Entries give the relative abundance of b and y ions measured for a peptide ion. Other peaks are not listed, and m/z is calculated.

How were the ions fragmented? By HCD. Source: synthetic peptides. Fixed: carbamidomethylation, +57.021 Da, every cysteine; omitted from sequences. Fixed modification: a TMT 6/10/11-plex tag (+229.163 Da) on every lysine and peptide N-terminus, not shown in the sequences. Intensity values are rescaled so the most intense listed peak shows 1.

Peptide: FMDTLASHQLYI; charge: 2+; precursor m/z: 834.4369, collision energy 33
295.165,0.03 "y2"
377.239,0.02 "b1"
508.279,0.01 "b2"
536.308,0.02 "y4"
566.787,0.22 "b8++"
623.306,0.11 "b3"
630.816,1.00 "b9++"
673.367,0.11 "y5"
687.358,0.39 "b10++"
724.354,0.04 "b4"
768.890,0.06 "b11++"
837.438,0.09 "b5"
908.475,0.16 "b6"
995.507,0.23 "b7"
1132.566,0.05 "b8"

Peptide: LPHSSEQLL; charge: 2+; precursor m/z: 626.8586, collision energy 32
132.102,0.03 "y1"
245.186,0.04 "y2"
332.703,0.07 "b4++"
343.254,0.11 "b1"
373.245,0.01 "y3"
376.219,0.06 "b5++"
440.307,0.02 "b2"
440.740,0.29 "b6++"
504.769,1.00 "b7++"
561.311,0.27 "b8++"
577.366,0.13 "b3"
664.398,0.05 "b4"
751.430,0.03 "b5"
880.473,0.07 "b6"
910.463,0.01 "y8"
1008.531,0.04 "b7"

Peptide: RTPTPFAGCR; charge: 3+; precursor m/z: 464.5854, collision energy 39
175.119,0.83 "y1"
193.639,0.16 "b1++"
244.163,0.13 "b2++"
343.213,0.21 "b4++"
354.168,0.26 "y6++"
386.271,0.06 "b1"
391.740,0.03 "b5++"
392.171,0.25 "y3"
463.208,0.76 "y4"
500.793,0.19 "b7++"
529.303,0.39 "b8++"
609.319,0.12 "b9++"
610.277,0.64 "y5"
685.419,0.04 "b4"
707.329,1.00 "y6"
808.377,0.05 "y7"
905.430,0.11 "y8"
1006.477,0.03 "y9"

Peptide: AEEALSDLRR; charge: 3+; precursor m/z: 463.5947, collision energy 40
166.114,0.02 "y2++"
175.119,0.41 "y1"
222.656,1.00 "y3++"
280.169,0.02 "y4++"
301.207,0.09 "b1"
323.685,0.04 "y5++"
331.220,0.02 "y2"
380.227,0.03 "y6++"
415.746,0.09 "y7++"
430.250,0.21 "b2"
444.304,0.06 "y3"
480.267,0.04 "y8++"
544.788,0.03 "y9++"
559.292,0.36 "b3"
607.833,0.03 "b9++"
630.330,0.30 "b4"
646.363,0.03 "y5"
743.414,0.04 "b5"
830.446,0.01 "b6"
945.473,0.06 "b7"

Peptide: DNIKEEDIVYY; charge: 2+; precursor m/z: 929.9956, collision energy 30
345.145,0.06 "y2"
345.197,0.06 "b1"
459.240,0.02 "b2"
529.816,0.05 "b5++"
572.324,0.02 "b3"
594.337,0.07 "b6++"
651.851,1.00 "b7++"
708.393,0.54 "b8++"
757.927,0.74 "b9++"
839.459,0.26 "b10++"
1302.694,0.02 "b7"
1415.778,0.01 "b8"
1514.794,0.02 "y10"